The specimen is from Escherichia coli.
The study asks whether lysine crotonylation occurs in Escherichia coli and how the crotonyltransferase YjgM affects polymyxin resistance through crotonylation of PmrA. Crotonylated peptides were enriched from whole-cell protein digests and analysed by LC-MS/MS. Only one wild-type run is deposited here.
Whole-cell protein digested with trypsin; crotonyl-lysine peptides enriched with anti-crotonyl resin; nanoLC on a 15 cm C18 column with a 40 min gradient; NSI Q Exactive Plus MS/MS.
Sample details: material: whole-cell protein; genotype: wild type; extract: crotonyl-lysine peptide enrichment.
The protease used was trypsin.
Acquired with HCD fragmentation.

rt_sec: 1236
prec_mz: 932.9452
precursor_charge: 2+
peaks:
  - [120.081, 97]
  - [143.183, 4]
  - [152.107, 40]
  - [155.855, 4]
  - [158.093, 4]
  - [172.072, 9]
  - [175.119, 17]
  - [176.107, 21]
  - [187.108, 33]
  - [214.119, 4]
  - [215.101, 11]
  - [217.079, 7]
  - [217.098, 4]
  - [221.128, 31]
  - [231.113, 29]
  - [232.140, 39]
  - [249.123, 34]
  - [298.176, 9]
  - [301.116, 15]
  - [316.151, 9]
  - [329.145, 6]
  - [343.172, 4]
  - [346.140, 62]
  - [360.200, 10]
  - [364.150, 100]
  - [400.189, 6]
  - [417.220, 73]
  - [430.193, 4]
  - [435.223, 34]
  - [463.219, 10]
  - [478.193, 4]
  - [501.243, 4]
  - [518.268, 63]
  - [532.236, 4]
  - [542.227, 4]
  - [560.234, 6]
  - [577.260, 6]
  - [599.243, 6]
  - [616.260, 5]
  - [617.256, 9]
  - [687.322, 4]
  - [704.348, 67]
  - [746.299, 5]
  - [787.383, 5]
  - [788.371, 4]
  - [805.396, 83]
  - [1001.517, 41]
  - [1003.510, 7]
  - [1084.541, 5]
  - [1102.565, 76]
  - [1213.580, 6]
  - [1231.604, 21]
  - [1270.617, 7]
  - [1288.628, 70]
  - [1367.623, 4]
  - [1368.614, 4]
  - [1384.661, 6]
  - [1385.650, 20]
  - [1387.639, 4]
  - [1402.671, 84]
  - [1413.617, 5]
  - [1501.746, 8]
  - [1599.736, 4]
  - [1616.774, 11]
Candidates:
#1 FTDVNGETK[Crotonyl]TWTGQGR, 0.99
Modified residues: crotonylation on K9 | Molecular formula: C81H121N23O28 | Mass error: +0.4 ppm | Matched intensity: 90% | Backbone bonds with an ion: 14 of 15 | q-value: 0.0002 | Protein match: DNA-binding protein StpA (stpA, P0ACG2) | Precursor neutral mass: 1863.876 Da
Peak assignments:
y1	175.12
y2	232.14
y3	360.20
y4	417.22
y5	518.27
y6	704.35
y7	805.40
y8	1001.52
y9	1102.57
y10	1231.60
y11	1288.63
y12	1402.67
y13	1501.75
y14	1616.77
b2	249.12
b3	364.15
b4	463.22
b5	577.26
y1-NH3	158.09
y3-NH3	343.17
y4-NH3	400.19
y5-NH3	501.24
y6-NH3	687.32
y7-H2O	787.38
y7-NH3	788.37
y11-H2O	1270.62
y12-H2O	1384.66
y12-NH3	1385.65
y14-NH3	1599.74
b2-H2O	231.11
b3-H2O	346.14
b5-NH3	560.23
b6-NH3	617.26
b7-NH3	746.30
a2	221.13
a4	435.22
NG internal	172.07
DV-CO internal	187.11
VN internal	214.12
DV internal	215.10
TK[Crotonyl] internal	298.18
NGE internal	301.12
TDV internal	316.15
DVN internal	329.15
TDVN internal	430.19
F immonium	120.08